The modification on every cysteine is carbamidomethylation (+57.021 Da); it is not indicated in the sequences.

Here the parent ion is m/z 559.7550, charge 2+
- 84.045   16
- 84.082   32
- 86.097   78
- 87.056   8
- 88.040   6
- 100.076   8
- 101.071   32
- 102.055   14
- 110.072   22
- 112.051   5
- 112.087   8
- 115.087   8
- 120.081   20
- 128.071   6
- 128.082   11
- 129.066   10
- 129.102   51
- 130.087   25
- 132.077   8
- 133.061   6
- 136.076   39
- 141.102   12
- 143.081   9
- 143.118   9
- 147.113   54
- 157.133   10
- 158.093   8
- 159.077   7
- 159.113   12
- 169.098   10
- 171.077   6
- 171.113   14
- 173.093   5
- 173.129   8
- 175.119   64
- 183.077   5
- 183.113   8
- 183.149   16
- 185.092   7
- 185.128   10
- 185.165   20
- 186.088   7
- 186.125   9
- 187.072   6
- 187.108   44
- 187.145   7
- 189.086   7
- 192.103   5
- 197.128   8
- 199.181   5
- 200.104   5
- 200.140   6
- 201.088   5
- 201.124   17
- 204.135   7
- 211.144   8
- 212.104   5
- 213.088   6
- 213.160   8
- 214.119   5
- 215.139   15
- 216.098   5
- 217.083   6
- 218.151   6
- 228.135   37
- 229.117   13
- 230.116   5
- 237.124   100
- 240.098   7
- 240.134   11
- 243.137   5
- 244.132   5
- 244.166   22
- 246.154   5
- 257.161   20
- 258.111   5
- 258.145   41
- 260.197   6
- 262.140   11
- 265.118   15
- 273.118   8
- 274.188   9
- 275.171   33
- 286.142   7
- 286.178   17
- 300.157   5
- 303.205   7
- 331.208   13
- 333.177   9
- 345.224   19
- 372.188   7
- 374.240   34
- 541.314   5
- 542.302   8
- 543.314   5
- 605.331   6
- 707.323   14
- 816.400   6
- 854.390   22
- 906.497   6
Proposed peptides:
1. TYFGTSEADK	confident
Modified residues: none; Molecular formula: C49H71N11O19; Error: +2.4 ppm; Explained intensity: 30%
Fragment matches:
| m/z | ion |
|---|---|
| 237.124 | a2 |
| 147.113 | y1 |
| 129.102 | y1-H2O |
| 136.076 | Y immonium |
| 84.082 | K-NH3 immonium |
| 130.087 | y1-NH3 |
| 854.390 | y8 |
| 120.081 | F immonium |
| 84.045 | E-H2O immonium |
| 265.118 | b2 |
| 707.323 | y7 |
| 102.055 | E immonium |
| 262.140 | y2 |
| 333.177 | y3 |
| 88.040 | D immonium |
| 244.132 | y2-H2O |

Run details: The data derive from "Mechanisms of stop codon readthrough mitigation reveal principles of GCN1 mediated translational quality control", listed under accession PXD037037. The study covers Caenorhabditis elegans and Homo sapiens. Proteolysis was carried out with trypsin. Note that the data were acquired on Q Exactive HF with HCD fragmentation.